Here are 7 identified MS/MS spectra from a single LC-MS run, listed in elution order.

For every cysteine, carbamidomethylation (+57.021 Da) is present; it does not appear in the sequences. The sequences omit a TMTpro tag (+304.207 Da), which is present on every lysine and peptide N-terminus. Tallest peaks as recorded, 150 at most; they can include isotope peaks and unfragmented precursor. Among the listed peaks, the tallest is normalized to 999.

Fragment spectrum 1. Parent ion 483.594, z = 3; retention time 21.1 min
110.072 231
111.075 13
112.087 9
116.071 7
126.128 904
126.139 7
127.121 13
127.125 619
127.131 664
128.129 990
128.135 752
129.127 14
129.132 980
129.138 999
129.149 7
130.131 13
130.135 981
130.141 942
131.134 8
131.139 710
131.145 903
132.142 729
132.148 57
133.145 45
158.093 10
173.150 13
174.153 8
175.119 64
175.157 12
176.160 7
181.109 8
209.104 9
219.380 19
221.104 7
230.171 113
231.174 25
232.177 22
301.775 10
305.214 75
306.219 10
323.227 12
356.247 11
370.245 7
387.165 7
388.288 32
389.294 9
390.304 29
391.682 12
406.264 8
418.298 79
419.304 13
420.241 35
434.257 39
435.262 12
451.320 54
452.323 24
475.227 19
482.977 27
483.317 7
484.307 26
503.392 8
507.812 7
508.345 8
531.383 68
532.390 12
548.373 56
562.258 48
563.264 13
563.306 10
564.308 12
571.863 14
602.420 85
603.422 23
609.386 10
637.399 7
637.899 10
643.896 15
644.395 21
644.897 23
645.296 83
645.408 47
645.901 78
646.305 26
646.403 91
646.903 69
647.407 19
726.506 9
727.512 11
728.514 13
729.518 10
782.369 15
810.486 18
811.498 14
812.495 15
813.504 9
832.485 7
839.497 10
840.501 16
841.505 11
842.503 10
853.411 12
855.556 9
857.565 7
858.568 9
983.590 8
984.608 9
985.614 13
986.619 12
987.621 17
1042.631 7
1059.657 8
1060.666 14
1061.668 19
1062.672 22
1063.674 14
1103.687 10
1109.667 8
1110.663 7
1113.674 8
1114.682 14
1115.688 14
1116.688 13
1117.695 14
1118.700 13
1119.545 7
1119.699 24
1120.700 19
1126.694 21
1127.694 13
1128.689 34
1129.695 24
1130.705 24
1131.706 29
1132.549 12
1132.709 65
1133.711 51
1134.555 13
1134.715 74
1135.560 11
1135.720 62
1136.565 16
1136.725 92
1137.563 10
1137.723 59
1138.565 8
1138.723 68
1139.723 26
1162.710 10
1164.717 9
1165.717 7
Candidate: IIAHM[Oxidation]SANDR via the M+1 peak (99%)
Explained peaks: 175.119 [y1]; 475.227 [y4]; 562.258 [y5]; 418.298 [b1]; 531.383 [b2]; 602.420 [b3]; 370.245 [b4^2]; 158.093 [y1-NH3]; 387.165 [y3-NH3]; 645.296 [y6-CH4SO]; 390.304 [a1]; 503.392 [a2]; 110.072 [immonium H]; 112.087 [immonium R-NH3]; 305.214 [intact tag]; 126.128 [reporter]; 127.121 [reporter]; 127.125 [reporter]; 127.131 [reporter]; 128.129 [reporter]; 128.135 [reporter]; 129.127 [reporter]; 129.132 [reporter]; 129.138 [reporter]; 130.131 [reporter]; 130.135 [reporter]; 130.141 [reporter]; 131.134 [reporter]; 131.139 [reporter]; 131.145 [reporter]; 132.142 [reporter]; 132.148 [reporter]; 133.145 [reporter]; 111.075 [immonium H isotope]; 306.219 [intact tag isotope]; 419.304 [b1 isotope]; 532.390 [b2 isotope]; 563.264 [y5 isotope]; 603.422 [b3 isotope]; 646.305 [y6-CH4SO isotope]

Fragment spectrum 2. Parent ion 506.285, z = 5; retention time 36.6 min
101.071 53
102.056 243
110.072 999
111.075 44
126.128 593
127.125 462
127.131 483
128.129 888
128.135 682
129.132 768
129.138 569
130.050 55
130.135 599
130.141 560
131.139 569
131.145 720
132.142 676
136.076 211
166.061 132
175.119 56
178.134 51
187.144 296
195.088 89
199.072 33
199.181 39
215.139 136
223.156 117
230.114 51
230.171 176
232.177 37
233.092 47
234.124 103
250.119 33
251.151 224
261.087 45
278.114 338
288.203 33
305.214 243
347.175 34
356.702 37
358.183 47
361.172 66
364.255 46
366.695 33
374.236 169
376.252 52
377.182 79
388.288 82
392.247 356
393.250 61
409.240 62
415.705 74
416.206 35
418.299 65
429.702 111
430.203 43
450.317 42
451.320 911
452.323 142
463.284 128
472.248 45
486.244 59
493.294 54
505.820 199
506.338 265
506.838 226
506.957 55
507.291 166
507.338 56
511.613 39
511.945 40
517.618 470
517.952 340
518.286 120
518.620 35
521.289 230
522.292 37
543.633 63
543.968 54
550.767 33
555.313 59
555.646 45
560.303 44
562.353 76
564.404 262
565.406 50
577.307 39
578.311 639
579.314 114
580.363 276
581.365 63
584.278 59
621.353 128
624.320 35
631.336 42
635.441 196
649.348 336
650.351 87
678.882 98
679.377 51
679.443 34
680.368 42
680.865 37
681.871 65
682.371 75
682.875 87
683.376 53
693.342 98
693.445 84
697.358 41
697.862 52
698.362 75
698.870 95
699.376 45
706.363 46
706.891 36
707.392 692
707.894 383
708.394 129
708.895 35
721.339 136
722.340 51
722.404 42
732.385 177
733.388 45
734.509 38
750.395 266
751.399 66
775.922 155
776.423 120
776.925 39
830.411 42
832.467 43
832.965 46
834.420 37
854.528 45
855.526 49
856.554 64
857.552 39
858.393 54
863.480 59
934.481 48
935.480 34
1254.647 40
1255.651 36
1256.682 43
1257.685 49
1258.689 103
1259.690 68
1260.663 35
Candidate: SEGATILHGGSRPEHLEK via the M+1 peak (99%)
Explained peaks: 451.320 [y1]; 580.363 [y2]; 693.445 [y3]; 678.882 [y9^2]; 707.392 [y10^2]; 775.922 [y11^2]; 517.618 [y11^3]; 832.467 [y12^2]; 555.313 [y12^3]; 392.247 [b1]; 521.289 [b2]; 578.311 [b3]; 649.348 [b4]; 750.395 [b5]; 863.480 [b6]; 562.353 [y2-H2O]; 560.303 [b3-H2O]; 631.336 [b4-H2O]; 732.385 [b5-H2O]; 364.255 [a1]; 493.294 [a2]; 621.353 [a4]; 722.404 [a5]; 187.144 [int(TI-CO)]; 195.088 [int(HG)]; 215.139 [int(TI)]; 223.156 [int(LH-CO)]; 230.114 [int(GAT)]; 251.151 [int(LH)]; 358.183 [int(GGSR)]; 102.056 [immonium E]; 110.072 [immonium H]; 305.214 [intact tag]; 126.128 [reporter]; 127.125 [reporter]; 127.131 [reporter]; 128.129 [reporter]; 128.135 [reporter]; 129.132 [reporter]; 129.138 [reporter]; 130.135 [reporter]; 130.141 [reporter]; 131.139 [reporter]; 131.145 [reporter]; 132.142 [reporter]; 111.075 [immonium H isotope]; 393.250 [b1 isotope]; 452.323 [y1 isotope]; 517.952 [y11^3 isotope]; 518.286 [y11^3 2nd isotope]; 518.620 [y11^3 3rd isotope]; 522.292 [b2 isotope]; 555.646 [y12^3 isotope]; 579.314 [b3 isotope]; 581.365 [y2 isotope]; 650.351 [b4 isotope]; 707.894 [y10^2 isotope]; 708.394 [y10^2 2nd isotope]; 708.895 [y10^2 3rd isotope]; 733.388 [b5-H2O isotope]; 751.399 [b5 isotope]; 776.423 [y11^2 isotope]; 776.925 [y11^2 2nd isotope]; 832.965 [y12^2 isotope]

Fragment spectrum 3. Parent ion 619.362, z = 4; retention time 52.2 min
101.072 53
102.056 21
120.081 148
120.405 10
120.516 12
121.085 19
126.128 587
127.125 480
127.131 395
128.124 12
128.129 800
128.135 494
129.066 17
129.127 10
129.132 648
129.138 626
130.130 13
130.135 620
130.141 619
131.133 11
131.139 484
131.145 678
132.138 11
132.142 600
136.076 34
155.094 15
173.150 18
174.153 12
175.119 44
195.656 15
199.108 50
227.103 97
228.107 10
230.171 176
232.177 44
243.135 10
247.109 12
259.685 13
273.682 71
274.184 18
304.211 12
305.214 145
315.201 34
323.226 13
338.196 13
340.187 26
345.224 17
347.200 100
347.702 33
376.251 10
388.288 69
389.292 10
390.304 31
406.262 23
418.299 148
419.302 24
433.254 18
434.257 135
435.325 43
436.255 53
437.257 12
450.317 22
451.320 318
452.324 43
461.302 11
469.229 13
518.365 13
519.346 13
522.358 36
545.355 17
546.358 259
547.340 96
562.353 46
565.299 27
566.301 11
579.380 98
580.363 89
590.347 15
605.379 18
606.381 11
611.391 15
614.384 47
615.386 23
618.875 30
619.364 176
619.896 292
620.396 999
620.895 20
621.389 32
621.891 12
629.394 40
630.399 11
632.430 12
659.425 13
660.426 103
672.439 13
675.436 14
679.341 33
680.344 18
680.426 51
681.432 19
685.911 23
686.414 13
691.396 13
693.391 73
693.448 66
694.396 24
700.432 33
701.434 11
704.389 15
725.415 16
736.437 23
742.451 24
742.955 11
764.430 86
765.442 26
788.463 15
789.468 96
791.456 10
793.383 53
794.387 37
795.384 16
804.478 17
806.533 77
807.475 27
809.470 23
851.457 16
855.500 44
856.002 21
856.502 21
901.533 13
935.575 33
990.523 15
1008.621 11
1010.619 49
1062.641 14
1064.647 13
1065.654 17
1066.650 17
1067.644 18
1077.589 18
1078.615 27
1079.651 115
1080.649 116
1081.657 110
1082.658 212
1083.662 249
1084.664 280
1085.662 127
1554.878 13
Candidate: LQM[Oxidation]APELEKETGAK via the M+1 peak (99%)
Explained peaks: 451.320 [y1]; 522.358 [y2]; 579.380 [y3]; 680.426 [y4]; 809.470 [y5]; 621.389 [y6^2]; 685.911 [y7^2]; 742.451 [y8^2]; 855.500 [y10^2]; 418.299 [b1]; 546.358 [b2]; 693.391 [b3]; 764.430 [b4]; 990.523 [b6]; 562.353 [y3-NH3]; 791.456 [y5-H2O]; 629.394 [b3-CH4SO]; 700.432 [b4-CH4SO]; 390.304 [a1]; 518.365 [a2]; 736.437 [a4]; 340.187 [int(PEL)]; 469.229 [int(PELE)]; 675.436 [int(LEK)]; 691.396 [int(EKE)]; 804.478 [int(ELEK)]; 901.533 [int(PELEK)]; 101.072 [immonium Q]; 102.056 [immonium E]; 305.214 [intact tag]; 126.128 [reporter]; 127.125 [reporter]; 127.131 [reporter]; 128.124 [reporter]; 128.129 [reporter]; 128.135 [reporter]; 129.127 [reporter]; 129.132 [reporter]; 129.138 [reporter]; 130.130 [reporter]; 130.135 [reporter]; 130.141 [reporter]; 131.133 [reporter]; 131.139 [reporter]; 131.145 [reporter]; 132.138 [reporter]; 132.142 [reporter]; 419.302 [b1 isotope]; 452.324 [y1 isotope]; 621.891 [y6^2 isotope]; 630.399 [b3-CH4SO isotope]; 681.432 [y4 isotope]; 686.414 [y7^2 isotope]; 694.396 [b3 isotope]; 701.434 [b4-CH4SO isotope]; 742.955 [y8^2 isotope]; 856.002 [y10^2 isotope]; 856.502 [y10^2 2nd isotope]

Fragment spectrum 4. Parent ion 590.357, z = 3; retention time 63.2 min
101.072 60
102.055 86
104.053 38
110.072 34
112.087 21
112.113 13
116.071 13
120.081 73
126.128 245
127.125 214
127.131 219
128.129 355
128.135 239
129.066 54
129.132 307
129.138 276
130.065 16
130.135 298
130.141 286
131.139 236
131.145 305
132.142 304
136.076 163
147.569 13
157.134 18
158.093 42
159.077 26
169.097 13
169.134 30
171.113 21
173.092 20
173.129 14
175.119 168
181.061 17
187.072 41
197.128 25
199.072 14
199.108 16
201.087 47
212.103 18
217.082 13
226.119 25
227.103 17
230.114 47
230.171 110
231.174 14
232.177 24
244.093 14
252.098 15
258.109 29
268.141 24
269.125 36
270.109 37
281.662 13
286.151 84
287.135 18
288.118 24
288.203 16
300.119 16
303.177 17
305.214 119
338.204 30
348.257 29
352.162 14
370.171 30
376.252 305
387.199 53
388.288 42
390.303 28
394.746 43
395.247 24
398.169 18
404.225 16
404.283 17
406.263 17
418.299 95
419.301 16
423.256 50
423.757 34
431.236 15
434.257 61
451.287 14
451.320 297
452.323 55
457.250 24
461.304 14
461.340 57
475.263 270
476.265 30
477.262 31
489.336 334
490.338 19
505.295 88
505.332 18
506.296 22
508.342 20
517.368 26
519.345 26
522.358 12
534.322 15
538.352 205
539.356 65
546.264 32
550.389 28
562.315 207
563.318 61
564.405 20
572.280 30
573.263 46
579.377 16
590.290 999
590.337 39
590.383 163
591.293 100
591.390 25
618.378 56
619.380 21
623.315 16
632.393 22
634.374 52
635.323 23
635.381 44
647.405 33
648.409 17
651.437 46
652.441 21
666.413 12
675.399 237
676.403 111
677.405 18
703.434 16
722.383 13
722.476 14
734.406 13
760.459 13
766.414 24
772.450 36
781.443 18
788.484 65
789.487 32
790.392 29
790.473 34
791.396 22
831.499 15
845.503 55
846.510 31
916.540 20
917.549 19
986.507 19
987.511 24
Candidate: EQILGAEALSK via the M+2 peak (99%)
Explained peaks: 451.320 [y1]; 538.352 [y2]; 651.437 [y3]; 722.476 [y4]; 434.257 [b1]; 562.315 [b2]; 675.399 [b3]; 788.484 [b4]; 845.503 [b5]; 916.540 [b6]; 406.263 [a1]; 534.322 [a2]; 647.405 [a3]; 258.109 [int(GAE)]; 101.072 [immonium Q]; 102.055 [immonium E]; 305.214 [intact tag]; 126.128 [reporter]; 127.125 [reporter]; 127.131 [reporter]; 128.129 [reporter]; 128.135 [reporter]; 129.132 [reporter]; 129.138 [reporter]; 130.135 [reporter]; 130.141 [reporter]; 131.139 [reporter]; 131.145 [reporter]; 132.142 [reporter]; 452.323 [y1 isotope]; 539.356 [y2 isotope]; 563.318 [b2 isotope]; 648.409 [a3 isotope]; 652.441 [y3 isotope]; 676.403 [b3 isotope]; 677.405 [b3 2nd isotope]; 789.487 [b4 isotope]; 846.510 [b5 isotope]; 917.549 [b6 isotope]

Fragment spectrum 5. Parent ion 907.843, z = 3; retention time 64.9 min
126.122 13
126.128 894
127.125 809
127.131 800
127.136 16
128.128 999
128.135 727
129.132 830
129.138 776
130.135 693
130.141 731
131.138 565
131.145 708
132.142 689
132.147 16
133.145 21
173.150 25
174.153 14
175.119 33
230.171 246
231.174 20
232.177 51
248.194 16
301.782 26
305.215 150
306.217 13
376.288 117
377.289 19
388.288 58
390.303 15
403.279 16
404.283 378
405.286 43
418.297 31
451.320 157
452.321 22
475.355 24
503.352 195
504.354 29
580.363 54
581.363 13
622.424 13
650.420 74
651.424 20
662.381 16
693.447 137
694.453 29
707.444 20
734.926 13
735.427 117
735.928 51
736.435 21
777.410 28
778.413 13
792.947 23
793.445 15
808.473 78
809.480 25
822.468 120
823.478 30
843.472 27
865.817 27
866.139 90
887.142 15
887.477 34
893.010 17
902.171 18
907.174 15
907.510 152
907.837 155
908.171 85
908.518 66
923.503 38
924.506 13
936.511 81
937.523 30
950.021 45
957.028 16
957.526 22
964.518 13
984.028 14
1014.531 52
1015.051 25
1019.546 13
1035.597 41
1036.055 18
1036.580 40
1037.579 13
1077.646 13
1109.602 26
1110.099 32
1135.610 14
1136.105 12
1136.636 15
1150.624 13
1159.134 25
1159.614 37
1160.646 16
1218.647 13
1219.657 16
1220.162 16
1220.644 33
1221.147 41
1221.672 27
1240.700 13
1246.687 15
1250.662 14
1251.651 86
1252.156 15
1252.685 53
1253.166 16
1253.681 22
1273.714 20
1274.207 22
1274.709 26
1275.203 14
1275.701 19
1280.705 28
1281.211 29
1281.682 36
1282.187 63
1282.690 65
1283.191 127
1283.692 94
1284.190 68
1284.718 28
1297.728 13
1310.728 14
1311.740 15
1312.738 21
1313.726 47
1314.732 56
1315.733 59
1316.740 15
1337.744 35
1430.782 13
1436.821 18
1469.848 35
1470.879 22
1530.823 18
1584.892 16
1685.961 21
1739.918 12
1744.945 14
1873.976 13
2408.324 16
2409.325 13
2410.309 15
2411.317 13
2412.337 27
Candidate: VVFGDNVTDGGKDDLEK via the M+1 peak (99%)
Explained peaks: 451.320 [y1]; 580.363 [y2]; 693.447 [y3]; 808.473 [y4]; 923.503 [y5]; 1469.848 [y8]; 735.427 [y8^2]; 792.947 [y9^2]; 843.472 [y10^2]; 950.021 [y12^2]; 1036.055 [y14^2]; 404.283 [b1]; 503.352 [b2]; 650.420 [b3]; 707.444 [b4]; 822.468 [b5]; 936.511 [b6]; 1136.636 [b8]; 1251.651 [b9]; 957.028 [b13^2]; 1014.531 [b14^2]; 376.288 [a1]; 475.355 [a2]; 622.424 [a3]; 908.518 [a6]; 907.510 [precursor^3]; 662.381 [int(DGGK)]; 305.215 [intact tag]; 126.122 [reporter]; 126.128 [reporter]; 127.125 [reporter]; 127.131 [reporter]; 127.136 [reporter]; 128.128 [reporter]; 128.135 [reporter]; 129.132 [reporter]; 129.138 [reporter]; 130.135 [reporter]; 130.141 [reporter]; 131.138 [reporter]; 131.145 [reporter]; 132.142 [reporter]; 132.147 [reporter]; 133.145 [reporter]; 306.217 [intact tag isotope]; 377.289 [a1 isotope]; 405.286 [b1 isotope]; 452.321 [y1 isotope]; 504.354 [b2 isotope]; 581.363 [y2 isotope]; 651.424 [b3 isotope]; 694.453 [y3 isotope]; 735.928 [y8^2 isotope]; 736.435 [y8^2 2nd isotope]; 793.445 [y9^2 isotope]; 809.480 [y4 isotope]; 823.478 [b5 isotope]; 907.837 [precursor^3 isotope]; 908.171 [precursor^3 2nd isotope]; 924.506 [y5 isotope]; 937.523 [b6 isotope]; 957.526 [b13^2 isotope]

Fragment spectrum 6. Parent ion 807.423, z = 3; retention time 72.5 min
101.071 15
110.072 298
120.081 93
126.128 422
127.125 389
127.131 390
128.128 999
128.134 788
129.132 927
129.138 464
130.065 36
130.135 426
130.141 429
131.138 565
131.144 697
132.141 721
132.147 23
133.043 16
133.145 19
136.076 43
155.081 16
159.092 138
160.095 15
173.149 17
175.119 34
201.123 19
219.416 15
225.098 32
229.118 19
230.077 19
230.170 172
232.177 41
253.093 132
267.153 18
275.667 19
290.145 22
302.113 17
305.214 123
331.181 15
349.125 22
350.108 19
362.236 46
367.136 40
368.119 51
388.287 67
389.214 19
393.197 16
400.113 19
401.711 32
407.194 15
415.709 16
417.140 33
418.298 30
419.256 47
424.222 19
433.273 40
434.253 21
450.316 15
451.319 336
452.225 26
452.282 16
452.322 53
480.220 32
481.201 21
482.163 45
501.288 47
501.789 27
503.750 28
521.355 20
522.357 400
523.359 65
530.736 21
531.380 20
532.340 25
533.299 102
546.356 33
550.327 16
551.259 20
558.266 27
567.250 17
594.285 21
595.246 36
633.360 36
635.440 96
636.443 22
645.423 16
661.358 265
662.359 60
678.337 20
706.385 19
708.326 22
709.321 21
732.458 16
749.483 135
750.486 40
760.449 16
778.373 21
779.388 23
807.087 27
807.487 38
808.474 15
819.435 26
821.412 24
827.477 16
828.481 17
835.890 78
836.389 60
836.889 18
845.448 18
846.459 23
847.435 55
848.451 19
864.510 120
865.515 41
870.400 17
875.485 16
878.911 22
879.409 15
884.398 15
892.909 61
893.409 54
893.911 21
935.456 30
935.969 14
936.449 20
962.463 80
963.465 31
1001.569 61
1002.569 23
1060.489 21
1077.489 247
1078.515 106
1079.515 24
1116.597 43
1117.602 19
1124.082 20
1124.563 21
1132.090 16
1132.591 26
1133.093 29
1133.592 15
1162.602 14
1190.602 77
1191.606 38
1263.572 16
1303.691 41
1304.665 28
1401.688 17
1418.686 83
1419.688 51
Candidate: GGNQWDDLLDHDNIAK via the M+1 peak (99%)
Explained peaks: 451.319 [y1]; 522.357 [y2]; 635.440 [y3]; 749.483 [y4]; 864.510 [y5]; 1001.569 [y6]; 501.288 [y6^2]; 1116.597 [y7]; 362.236 [b1]; 419.256 [b2]; 533.299 [b3]; 661.358 [b4]; 847.435 [b5]; 962.463 [b6]; 1077.489 [b7]; 1418.686 [b10]; 778.373 [b11^2]; 835.890 [b12^2]; 892.909 [b13^2]; 732.458 [y4-NH3]; 884.398 [b13-NH3^2]; 633.360 [a4]; 807.087 [precursor^3]; 201.123 [int(DL-CO)]; 225.098 [int(DH-CO)]; 229.118 [int(DL)]; 230.077 [int(DN)]; 253.093 [int(DH)]; 302.113 [int(WD)]; 367.136 [int(HDN)]; 368.119 [int(DHD)]; 417.140 [int(WDD)]; 480.220 [int(HDNI)]; 481.201 [int(LDHD)]; 482.163 [int(DHDN)]; 101.071 [immonium Q]; 110.072 [immonium H]; 159.092 [immonium W]; 305.214 [intact tag]; 126.128 [reporter]; 127.125 [reporter]; 127.131 [reporter]; 128.128 [reporter]; 128.134 [reporter]; 129.132 [reporter]; 129.138 [reporter]; 130.135 [reporter]; 130.141 [reporter]; 131.138 [reporter]; 131.144 [reporter]; 132.141 [reporter]; 132.147 [reporter]; 133.145 [reporter]; 160.095 [immonium W isotope]; 452.322 [y1 isotope]; 501.789 [y6^2 isotope]; 523.359 [y2 isotope]; 636.443 [y3 isotope]; 662.359 [b4 isotope]; 750.486 [y4 isotope]; 836.389 [b12^2 isotope]; 836.889 [b12^2 2nd isotope]; 865.515 [y5 isotope]; 893.409 [b13^2 isotope]; 893.911 [b13^2 2nd isotope]; 963.465 [b6 isotope]; 1002.569 [y6 isotope]; 1117.602 [y7 isotope]; 1419.688 [b10 isotope]

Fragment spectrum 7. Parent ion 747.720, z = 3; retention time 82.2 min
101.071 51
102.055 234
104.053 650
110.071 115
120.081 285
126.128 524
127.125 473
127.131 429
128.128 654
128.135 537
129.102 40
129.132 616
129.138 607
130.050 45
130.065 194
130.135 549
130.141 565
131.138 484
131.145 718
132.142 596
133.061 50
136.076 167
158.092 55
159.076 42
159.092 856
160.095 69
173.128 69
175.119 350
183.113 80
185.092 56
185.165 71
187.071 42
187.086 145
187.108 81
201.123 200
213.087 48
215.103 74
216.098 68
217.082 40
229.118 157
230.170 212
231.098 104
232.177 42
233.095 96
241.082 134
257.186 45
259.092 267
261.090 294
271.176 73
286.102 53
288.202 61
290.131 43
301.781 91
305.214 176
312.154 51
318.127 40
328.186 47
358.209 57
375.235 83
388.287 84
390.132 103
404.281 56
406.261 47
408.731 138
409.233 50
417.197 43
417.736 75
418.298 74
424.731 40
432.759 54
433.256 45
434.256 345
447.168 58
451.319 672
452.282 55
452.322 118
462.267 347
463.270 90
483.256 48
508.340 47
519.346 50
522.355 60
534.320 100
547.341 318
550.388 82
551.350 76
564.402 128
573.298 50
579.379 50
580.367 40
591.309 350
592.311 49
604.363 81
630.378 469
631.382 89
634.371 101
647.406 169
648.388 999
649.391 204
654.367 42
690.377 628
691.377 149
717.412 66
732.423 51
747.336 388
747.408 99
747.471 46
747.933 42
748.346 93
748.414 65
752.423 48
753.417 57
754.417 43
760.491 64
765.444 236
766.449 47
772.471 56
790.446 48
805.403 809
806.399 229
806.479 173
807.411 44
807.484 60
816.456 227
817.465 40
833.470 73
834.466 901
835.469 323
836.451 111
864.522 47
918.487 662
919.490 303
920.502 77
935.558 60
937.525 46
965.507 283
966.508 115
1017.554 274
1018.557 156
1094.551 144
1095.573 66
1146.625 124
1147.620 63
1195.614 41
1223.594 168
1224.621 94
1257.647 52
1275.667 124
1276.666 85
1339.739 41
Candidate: ELTWMEEVLDVESSLR via the M+1 peak (99%)
Explained peaks: 175.119 [y1]; 288.202 [y2]; 375.235 [y3]; 462.267 [y4]; 591.309 [y5]; 690.377 [y6]; 805.403 [y7]; 918.487 [y8]; 1017.554 [y9]; 434.256 [b1]; 547.341 [b2]; 648.388 [b3]; 834.466 [b4]; 965.507 [b5]; 1094.551 [b6]; 1223.594 [b7]; 158.092 [y1-NH3]; 271.176 [y2-NH3]; 358.209 [y3-NH3]; 573.298 [y5-H2O]; 630.378 [b3-H2O]; 816.456 [b4-H2O]; 406.261 [a1]; 519.346 [a2]; 173.128 [int(SL-CO)]; 183.113 [int(SL-H2O)]; 187.108 [int(DV-CO)]; 201.123 [int(SL)]; 215.103 [int(DV)]; 217.082 [int(ES)]; 229.118 [int(EV)]; 231.098 [int(EE-CO)]; 233.095 [int(ME-CO)]; 241.082 [int(EE-H2O)]; 259.092 [int(EE)]; 261.090 [int(ME)]; 290.131 [int(WM-CO)]; 318.127 [int(WM)]; 328.186 [int(VLD)]; 390.132 [int(MEE)]; 417.197 [int(ESSL)]; 447.168 [int(WME)]; 102.055 [immonium E]; 104.053 [immonium M]; 159.092 [immonium W]; 305.214 [intact tag]; 126.128 [reporter]; 127.125 [reporter]; 127.131 [reporter]; 128.128 [reporter]; 128.135 [reporter]; 129.132 [reporter]; 129.138 [reporter]; 130.135 [reporter]; 130.141 [reporter]; 131.138 [reporter]; 131.145 [reporter]; 132.142 [reporter]; 160.095 [immonium W isotope]; 463.270 [y4 isotope]; 592.311 [y5 isotope]; 631.382 [b3-H2O isotope]; 649.391 [b3 isotope]; 691.377 [y6 isotope]; 806.399 [y7 isotope]; 817.465 [b4-H2O isotope]; 835.469 [b4 isotope]; 919.490 [y8 isotope]; 966.508 [b5 isotope]; 1018.557 [y9 isotope]

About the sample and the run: Species of origin: Arabidopsis thaliana. The sample: material: seedlings; medium: MS solid medium. Digestion protease: trypsin. Spectra were recorded on Q Exactive HF using HCD fragmentation.